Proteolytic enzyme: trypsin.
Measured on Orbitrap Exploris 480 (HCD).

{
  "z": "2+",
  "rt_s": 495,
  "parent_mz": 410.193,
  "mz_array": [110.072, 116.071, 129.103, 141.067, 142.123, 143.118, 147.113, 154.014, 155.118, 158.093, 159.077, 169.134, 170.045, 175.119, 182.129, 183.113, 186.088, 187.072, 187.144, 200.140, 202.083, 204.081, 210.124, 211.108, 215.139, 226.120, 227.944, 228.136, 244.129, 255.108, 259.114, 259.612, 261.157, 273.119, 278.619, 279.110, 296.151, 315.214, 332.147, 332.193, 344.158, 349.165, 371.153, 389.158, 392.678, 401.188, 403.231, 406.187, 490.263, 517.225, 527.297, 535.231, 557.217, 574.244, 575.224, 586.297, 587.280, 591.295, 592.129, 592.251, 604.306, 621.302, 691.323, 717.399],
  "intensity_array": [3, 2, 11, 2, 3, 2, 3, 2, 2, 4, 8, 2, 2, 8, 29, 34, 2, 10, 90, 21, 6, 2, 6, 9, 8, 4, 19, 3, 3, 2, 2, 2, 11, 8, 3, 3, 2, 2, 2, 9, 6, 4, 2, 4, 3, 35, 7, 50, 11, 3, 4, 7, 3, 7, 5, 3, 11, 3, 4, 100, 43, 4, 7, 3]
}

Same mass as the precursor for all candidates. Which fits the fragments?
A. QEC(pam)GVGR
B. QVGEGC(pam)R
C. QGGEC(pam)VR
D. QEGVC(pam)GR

It's B: QVGEGC(pam)R. Matched fragment ions of the b and y series: 2 for A, 7 for B, 3 for C and 3 for D.

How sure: 0.90
Explained peaks: 158.09 is y1-NH3, 159.08 is GE-CO internal, 175.12 is y1, 187.07 is GE internal, 200.14 is a2, 210.12 is b2-H2O, 211.11 is b2-NH3, 228.14 is b2, 259.11 is y4-H2O 2+, 349.17 is y2, 389.16 is y3-NH3, 401.19 is precursor-H2O 2+, 406.19 is y3, 517.23 is y4-H2O, 535.23 is y4, 574.24 is y5-H2O, 575.22 is y5-NH3, 592.25 is y5, 691.32 is y6